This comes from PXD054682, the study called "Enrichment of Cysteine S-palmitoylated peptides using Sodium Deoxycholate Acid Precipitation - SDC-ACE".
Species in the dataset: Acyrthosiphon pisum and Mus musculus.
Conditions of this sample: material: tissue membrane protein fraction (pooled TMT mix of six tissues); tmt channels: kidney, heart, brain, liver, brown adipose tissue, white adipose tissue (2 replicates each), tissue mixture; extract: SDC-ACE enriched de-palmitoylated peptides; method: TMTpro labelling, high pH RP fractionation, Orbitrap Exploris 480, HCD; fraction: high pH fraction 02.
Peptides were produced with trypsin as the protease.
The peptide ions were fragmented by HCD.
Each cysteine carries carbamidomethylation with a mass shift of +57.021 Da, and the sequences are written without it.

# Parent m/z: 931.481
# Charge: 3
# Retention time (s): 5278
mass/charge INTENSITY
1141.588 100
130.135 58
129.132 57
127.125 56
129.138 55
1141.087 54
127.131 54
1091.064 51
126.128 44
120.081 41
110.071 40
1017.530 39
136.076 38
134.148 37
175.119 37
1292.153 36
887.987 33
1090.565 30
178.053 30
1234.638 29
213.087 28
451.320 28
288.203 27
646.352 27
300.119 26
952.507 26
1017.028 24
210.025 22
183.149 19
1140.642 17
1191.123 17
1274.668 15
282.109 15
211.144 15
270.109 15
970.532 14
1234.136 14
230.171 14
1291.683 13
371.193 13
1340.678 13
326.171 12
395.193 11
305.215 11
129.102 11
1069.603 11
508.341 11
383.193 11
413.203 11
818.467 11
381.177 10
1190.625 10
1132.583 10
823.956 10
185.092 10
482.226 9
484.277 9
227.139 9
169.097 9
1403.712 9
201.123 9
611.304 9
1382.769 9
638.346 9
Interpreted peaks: 175.119 [y1]; 1291.683 [y11]; 646.352 [y11^2]; 823.956 [y14^2]; 887.987 [y16^2]; 952.507 [y17^2]; 1017.028 [y18^2]; 1090.565 [y19^2]; 1141.087 [y20^2]; 1190.625 [y21^2]; 1234.136 [y22^2]; 211.144 [b2]; 326.171 [b3]; 413.203 [b4]; 1274.668 [y11-17]; 1403.712 [y12-17]; 1132.583 [y20-17^2]; 395.193 [b4-18]; 183.149 [a2]; 282.109 [int(PDS-18)]; 300.119 [int(PDS)]; 371.193 [int(EGAL)]; 120.081 [imm(F)]; 136.076 [imm(Y)]; 1017.530 [y18^2 isotope]; 1091.064 [y19^2 isotope]; 1141.588 [y20^2 isotope]; 1191.123 [y21^2 isotope]; 1234.638 [y22^2 isotope]
Proposed peptides:
1) LPDSVTFEEGALIEPLSVGIYACRR | 90%
Calculated mass: 2791.4215 Da | Protein: Sorbitol dehydrogenase (Sord, Q64442) | Residues: 143-167 | Measured neutral mass: 2791.421 Da | Residues whose order the peaks leave open: L1-P2, G10-A11, L12-E14, P15-R24